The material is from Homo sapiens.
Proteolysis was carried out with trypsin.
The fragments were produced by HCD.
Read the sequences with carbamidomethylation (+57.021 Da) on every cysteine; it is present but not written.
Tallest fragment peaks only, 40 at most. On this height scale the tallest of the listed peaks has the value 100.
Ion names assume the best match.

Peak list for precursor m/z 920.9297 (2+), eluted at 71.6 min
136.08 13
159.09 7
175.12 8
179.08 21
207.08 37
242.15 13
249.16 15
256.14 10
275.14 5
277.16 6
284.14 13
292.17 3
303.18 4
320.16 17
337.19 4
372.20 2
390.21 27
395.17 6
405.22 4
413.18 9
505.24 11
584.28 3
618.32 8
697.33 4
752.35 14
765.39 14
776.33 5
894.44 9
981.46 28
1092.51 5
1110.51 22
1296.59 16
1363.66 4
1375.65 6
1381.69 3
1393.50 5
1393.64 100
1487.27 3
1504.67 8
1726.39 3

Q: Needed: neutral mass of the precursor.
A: The calculation (m/z − 1.00728) × 2 returns 1839.845 Da.

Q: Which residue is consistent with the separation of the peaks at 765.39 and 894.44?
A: The step is 129.05; glutamate (E) has residue mass 129.04 and matches it.

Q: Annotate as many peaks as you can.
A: y1+ (175.12), y2+ (303.18), y3+ (390.21), y4+ (505.24), y5+ (618.32), y6+ (765.39), y7+ (894.44), y8+ (981.46), y9+ (1110.51), y10+ (1296.59), y11+ (1393.64), y11++ (697.33), b1+ (207.08), b2+ (320.16), y3-H2O+ (372.20), y12-NH3+ (1504.67), y12-H2O++ (752.35), a1+ (179.08), a2+ (292.17), internal IQ (242.15), internal PW-CO (256.14), internal PW (284.14), internal PWE-H2O (395.17), internal PWE (413.18), imm. Y (136.08), imm. W (159.09)

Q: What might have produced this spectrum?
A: [Carbamyl]-YIQPWESEFIDSQR (confidence 99%)